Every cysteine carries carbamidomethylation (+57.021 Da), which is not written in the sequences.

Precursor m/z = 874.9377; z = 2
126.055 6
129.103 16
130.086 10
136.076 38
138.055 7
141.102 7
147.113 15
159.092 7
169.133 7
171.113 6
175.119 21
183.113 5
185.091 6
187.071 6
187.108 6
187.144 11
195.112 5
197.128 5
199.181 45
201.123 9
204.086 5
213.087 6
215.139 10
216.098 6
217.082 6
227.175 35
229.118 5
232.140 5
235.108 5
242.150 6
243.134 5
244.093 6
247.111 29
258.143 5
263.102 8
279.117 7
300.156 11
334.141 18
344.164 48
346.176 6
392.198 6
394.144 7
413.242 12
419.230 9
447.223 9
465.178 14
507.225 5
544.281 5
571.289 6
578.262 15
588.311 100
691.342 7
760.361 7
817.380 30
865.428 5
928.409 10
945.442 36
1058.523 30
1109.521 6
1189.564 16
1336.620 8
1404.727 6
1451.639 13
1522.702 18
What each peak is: 175.119: y1 | 232.140: y2 | 588.311: y6 | 760.361: y8 | 817.380: y9 | 945.442: y10 | 1058.523: y11 | 1189.564: y12 | 1336.620: y13 | 1451.639: y14 | 1522.702: y15 | 227.175: b2 | 413.242: b4 | 691.342: b6 | 571.289: y6-NH3 | 928.409: y10-NH3 | 199.181: a2 | 185.091: DP-CO internal | 187.071: AD internal | 213.087: DP internal | 216.098: GTG internal | 235.108: DF-CO internal | 242.150: IQ internal | 263.102: DF internal | 279.117: FM internal | 300.156: IAD internal | 334.141: ADF internal | 392.198: FMI internal | 394.144: DFM internal | 447.223: IADF internal | 465.178: ADFM internal | 507.225: DFMI internal
Top hit: IIADFMIQGGDPTGTGR
Match confidence: confident
Other possibilities: -
Modifications: none
Precursor mass error: +2.6 ppm
Cleavages seen: 11 of 16
Protein: Peptidyl-prolyl cis-trans isomerase (cyn-12, Q18445)
Position in protein: 54-70
Measured neutral mass: 1747.861 Da
Order not shown by the fragments: G10-D11, P12-T15

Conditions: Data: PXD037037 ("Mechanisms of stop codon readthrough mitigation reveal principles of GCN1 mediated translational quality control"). The study's record names Caenorhabditis elegans and Homo sapiens. Digestion of the proteins employed trypsin. Precursors were fragmented using HCD; instrument: Q Exactive HF.